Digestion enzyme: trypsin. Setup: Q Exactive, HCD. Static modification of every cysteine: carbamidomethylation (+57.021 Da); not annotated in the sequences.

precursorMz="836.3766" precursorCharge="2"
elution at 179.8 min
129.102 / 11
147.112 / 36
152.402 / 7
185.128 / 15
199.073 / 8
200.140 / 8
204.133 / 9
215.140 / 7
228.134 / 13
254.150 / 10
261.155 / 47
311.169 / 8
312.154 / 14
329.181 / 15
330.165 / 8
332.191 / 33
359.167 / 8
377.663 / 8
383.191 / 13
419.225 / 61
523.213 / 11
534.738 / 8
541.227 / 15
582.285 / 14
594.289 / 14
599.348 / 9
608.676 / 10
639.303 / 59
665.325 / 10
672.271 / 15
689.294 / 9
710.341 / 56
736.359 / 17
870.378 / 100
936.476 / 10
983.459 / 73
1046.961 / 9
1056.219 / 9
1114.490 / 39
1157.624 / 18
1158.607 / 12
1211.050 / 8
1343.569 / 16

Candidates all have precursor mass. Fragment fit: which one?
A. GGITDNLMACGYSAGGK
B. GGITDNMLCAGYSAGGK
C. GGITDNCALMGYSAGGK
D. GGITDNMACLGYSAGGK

B. Totals of matched b and y ions: 12 for A, 15 for B, 11 for C and 13 for D.

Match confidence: 99%
Matched peaks: y1-H2O 129.102 | y1 147.112 | a3 200.140 | y2 204.133 | internal IT 215.140 | b3 228.134 | y3 261.155 | b4-H2O 311.169 | internal ITD-H2O 312.154 | b4 329.181 | internal ITD 330.165 | y4 332.191 | y5 419.225 | b6-NH3 541.227 | y6 582.285 | y7 639.303 | b7-NH3 672.271 | b7 689.294 | y8 710.341 | y9 870.378 | y10 983.459 | y11 1114.490 | y13 1343.569